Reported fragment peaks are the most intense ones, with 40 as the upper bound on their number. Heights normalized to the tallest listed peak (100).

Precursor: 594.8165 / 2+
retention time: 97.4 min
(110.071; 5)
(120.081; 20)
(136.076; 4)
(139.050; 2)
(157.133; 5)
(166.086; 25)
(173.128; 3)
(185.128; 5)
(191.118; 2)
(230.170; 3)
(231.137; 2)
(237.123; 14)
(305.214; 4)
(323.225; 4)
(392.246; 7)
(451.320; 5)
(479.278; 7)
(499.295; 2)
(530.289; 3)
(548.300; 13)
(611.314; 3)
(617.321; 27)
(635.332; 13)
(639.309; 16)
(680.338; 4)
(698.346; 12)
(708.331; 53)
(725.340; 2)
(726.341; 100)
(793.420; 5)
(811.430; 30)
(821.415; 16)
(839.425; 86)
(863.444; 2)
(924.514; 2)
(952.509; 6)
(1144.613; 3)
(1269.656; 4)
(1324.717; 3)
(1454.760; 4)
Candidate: (+304.21)-SSC(+57.02)SLIAF (prob. 0.99)
Modified residues: a TMTpro tag on the N-terminus and carbamidomethylation on C3
Formula: C46[13C]7H86N10[15N]2O16S
Mass error: +0.3 ppm
Precursor neutral mass: 1187.618 Da
Order not fixed by the main ion series: none
Matched peaks: 166.086 [y1], 237.123 [y2], 392.246 [b1], 479.278 [b2], 639.309 [b3], 726.341 [b4], 839.425 [b5], 952.509 [b6], 708.331 [b4-H2O], 821.415 [b5-H2O], 611.314 [a3], 698.346 [a4], 811.430 [a5], 924.514 [a6], 157.133 [internal IA-CO], 185.128 [internal IA], 120.081 [F immonium], 305.214 [whole tag]

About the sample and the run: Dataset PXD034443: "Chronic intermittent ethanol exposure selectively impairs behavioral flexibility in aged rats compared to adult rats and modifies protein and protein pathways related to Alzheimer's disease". organism=Rattus norvegicus. Experimental condition: material: hippocampus; time: young adult (8 weeks old at start); tmt mix: ethanol gavage and water gavage rats; fraction: 6. Proteins were cut into peptides with trypsin. The experiment used Q Exactive HF as its mass spectrometer.